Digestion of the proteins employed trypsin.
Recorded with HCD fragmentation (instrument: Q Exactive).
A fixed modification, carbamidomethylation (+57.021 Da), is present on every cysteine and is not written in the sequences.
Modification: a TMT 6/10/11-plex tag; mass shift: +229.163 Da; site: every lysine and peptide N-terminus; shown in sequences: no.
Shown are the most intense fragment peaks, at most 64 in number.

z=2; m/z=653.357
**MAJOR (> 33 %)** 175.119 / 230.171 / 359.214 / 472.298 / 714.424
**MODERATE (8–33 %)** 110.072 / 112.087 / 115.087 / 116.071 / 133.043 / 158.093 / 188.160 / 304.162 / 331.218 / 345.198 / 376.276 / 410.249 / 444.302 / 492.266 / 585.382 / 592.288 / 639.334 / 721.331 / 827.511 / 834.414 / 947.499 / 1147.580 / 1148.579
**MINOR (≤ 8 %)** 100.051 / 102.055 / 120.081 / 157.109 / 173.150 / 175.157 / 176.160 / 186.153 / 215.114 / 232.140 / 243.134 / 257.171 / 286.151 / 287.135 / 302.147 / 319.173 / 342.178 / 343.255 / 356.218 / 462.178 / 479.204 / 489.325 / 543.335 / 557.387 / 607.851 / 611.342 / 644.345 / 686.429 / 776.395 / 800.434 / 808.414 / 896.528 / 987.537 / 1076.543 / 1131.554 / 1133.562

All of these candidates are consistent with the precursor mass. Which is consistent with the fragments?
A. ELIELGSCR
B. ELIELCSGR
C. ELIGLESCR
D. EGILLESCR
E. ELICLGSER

B = ELIELCSGR.

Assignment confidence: almost certain
Peak identities:
ion	m/z
y1+	175.119
y2+	232.140
y3+	319.173
y4+	479.204
y5+	592.288
y6+	721.331
y7+	834.414
y8+	947.499
b1+	359.214
b2+	472.298
b3+	585.382
b4+	714.424
b5+	827.511
b6+	987.537
y1-H2O+	157.109
y1-NH3+	158.093
y2-NH3+	215.114
y3-NH3+	302.147
y4-NH3+	462.178
a1+	331.218
a2+	444.302
a3+	557.387
a4+	686.429
precursor-H2O++	644.345
IE internal	243.134
LIE internal	356.218
immonium E	102.055
immonium R-NH3	112.087
immonium C(cam)	133.043
tag ion	230.171